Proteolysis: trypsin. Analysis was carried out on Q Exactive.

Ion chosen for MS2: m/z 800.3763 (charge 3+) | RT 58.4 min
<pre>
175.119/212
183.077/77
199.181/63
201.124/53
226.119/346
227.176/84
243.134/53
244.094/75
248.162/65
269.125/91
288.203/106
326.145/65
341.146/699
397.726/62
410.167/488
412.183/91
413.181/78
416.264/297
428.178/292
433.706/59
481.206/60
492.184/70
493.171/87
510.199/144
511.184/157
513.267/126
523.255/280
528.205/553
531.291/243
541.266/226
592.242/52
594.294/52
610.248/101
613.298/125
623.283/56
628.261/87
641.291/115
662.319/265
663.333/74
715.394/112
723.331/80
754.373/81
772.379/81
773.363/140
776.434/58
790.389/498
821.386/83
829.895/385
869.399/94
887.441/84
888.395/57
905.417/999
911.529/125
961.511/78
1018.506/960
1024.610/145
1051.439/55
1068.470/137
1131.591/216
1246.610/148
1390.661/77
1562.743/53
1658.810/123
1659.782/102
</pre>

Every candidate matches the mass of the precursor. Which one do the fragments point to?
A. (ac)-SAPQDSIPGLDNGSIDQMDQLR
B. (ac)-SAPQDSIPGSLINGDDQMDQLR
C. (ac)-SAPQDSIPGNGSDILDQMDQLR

C, that is, (ac)-SAPQDSIPGNGSDILDQMDQLR.

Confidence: secure
Annotation: 905.417: y7; 1018.506: y8; 341.146: PQD internal; 528.205: PGNGSD internal; 790.389: y6; 829.895: y15^2; 226.119: PQ internal; 416.264: y3; 428.178: PQDS internal; 662.319: y5; 531.291: y4; 541.266: PQDSI internal; 1131.591: y9; 175.119: y1; 1246.610: y10; 773.363: y6-NH3; 1658.810: y15; 288.203: y2; 610.248: b6-H2O; 269.125: PGN internal; 412.183: APQD internal; 628.261: b6; 227.176: IL internal; 821.386: y15-NH3^2; 772.379: y6-H2O; 723.331: b7-H2O; 413.181: PGNGS internal; 183.077: b2-H2O; 1390.661: y12; 244.094: QD internal; 326.145: PGNG internal; 199.181: IL-CO internal; 888.395: y7-NH3; 201.124: SI internal